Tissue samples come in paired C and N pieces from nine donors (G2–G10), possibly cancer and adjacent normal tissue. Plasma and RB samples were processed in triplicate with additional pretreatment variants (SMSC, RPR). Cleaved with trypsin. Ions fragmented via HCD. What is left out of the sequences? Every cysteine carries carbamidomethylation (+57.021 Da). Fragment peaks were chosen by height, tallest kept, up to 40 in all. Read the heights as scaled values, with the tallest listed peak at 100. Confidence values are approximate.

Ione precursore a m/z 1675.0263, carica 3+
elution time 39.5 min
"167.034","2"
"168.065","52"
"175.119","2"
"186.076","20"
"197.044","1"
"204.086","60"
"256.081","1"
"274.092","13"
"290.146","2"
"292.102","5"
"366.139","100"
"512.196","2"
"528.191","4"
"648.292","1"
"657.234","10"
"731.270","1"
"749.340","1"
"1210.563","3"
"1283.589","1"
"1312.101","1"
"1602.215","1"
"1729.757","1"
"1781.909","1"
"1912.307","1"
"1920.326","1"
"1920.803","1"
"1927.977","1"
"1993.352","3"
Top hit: no reliable match